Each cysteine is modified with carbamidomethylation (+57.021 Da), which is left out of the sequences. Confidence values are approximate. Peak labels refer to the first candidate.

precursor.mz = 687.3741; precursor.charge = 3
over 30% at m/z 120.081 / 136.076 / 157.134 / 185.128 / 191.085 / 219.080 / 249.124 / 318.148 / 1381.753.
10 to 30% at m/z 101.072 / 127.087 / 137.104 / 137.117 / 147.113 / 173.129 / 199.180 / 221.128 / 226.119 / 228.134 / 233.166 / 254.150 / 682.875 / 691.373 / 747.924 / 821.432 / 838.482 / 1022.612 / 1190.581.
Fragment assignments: {"Q immonium": 101.07, "F immonium": 120.08, "y1": 185.13, "a2": 191.09, "b2": 219.08, "TF-CO internal": 221.13, "TF internal": 249.12, "b3-CH4SO": 254.15, "b3": 318.15, "y12-NH3++": 682.88, "y12++": 691.37, "y13++": 747.92, "y6": 838.48, "y8": 1022.61, "y12": 1381.75}
Best hit: M(ox)AVTFIGNSTAIQELFK(+8)R(+10)
Confidence in the match: 90%
PTMs: oxidation on M1, a heavy SILAC label on K17 and a heavy SILAC label on R18
Monoisotopic mass: 2059.0891 Da
Precursor error: +5.5 ppm
Matched intensity: 68%
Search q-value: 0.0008
Observed mass: 2059.100 Da

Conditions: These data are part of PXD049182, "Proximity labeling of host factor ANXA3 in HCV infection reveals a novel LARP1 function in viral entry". Sample details: organism: Homo sapiens; hepatitis C virus; strain: Huh7.5; material: cell lysate streptavidin pull-down; extract: biotinylated proteins, streptavidin enrichment, in-gel trypsin digest. Cleaved with trypsin. MS2 spectra: HCD, acquired on Q Exactive.